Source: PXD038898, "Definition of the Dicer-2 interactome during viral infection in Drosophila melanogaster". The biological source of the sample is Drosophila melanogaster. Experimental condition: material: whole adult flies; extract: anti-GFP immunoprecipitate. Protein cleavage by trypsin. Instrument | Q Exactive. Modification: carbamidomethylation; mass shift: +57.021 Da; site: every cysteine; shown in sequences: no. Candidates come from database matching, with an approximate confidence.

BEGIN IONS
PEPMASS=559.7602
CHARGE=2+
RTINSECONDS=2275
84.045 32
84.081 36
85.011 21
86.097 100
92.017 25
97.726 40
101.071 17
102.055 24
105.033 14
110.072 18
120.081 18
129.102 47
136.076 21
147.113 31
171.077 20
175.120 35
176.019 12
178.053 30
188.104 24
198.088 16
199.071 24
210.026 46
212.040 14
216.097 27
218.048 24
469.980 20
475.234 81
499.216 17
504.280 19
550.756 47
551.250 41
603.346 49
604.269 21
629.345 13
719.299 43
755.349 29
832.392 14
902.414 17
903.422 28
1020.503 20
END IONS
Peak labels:
y1 +K	147.113
y4 +PCA	475.234
y5 +E	604.269
y6 +D	719.299
y7 +L	832.392
y8 +A	903.422
b2 +QS	216.097
y1-18	129.102
b2-18	198.088
b2-17	199.071
a1	101.071
a2	188.104
precursor-18^2+	550.756
precursor-17^2+	551.250
imm. E-18	84.045
imm. K-17	84.081
imm. L/I	86.097
imm. E	102.055
Candidates: {"QSALDEPCAK": "99%"}
Chemical formula: C45H75N13O18S
Cleavages seen: 6 of 9
Protein: Golgi complex-localized glycoprotein 1, isoform B (Glg1, M9PIG4)
Location: 903-912
Taxon: Drosophila melanogaster